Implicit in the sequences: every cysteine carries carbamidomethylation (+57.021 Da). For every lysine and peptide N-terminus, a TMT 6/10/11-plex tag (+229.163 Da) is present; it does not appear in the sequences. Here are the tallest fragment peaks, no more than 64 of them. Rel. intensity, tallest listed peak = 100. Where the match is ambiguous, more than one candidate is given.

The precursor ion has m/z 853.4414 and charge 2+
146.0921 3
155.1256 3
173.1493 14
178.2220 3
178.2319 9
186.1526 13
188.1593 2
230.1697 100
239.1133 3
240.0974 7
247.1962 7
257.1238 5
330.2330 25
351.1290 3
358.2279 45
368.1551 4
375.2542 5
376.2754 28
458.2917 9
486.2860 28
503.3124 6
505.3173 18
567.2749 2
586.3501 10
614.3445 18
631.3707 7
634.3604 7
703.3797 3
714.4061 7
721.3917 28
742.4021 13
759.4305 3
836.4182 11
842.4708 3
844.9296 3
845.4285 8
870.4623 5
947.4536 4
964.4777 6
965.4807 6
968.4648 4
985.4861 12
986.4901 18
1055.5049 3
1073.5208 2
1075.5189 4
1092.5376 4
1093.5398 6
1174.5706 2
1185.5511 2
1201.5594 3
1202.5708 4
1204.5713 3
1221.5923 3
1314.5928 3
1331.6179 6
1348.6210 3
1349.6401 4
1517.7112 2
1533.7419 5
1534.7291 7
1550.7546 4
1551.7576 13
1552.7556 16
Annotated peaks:
y1: 376.28
y2: 505.32
y3: 634.36
y4: 721.39
y5: 836.42
y6: 964.48
y7: 1092.54
b1: 358.23
b2: 486.29
b3: 614.34
b4: 742.40
b5: 870.46
b6: 985.49
b8: 1201.56
y4-H2O: 703.38
y6-NH3: 947.45
y9-NH3: 1331.62
b6-NH3: 968.46
a1: 330.23
a2: 458.29
a3: 586.35
a4: 714.41
a5: 842.47
parent-NH3++: 844.93
int(QQ): 257.12
intact tag: 230.17
y6 iso1: 965.48
Call: QQQQQDSEEK
Match confidence: 0.99
Formula: C64[13C]8H118N18[15N]2O27; Calculated monoisotopic mass: 1704.8684 Da; Intensity explained: 66%; Organism: Rattus norvegicus; Precursor neutral mass: 1704.868 Da; Order not fixed by the main ion series: none

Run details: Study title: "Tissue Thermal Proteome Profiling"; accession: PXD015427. Species sampled: Rattus norvegicus. For digestion, trypsin was used. MS instrument: Q Exactive | fragmentation: HCD.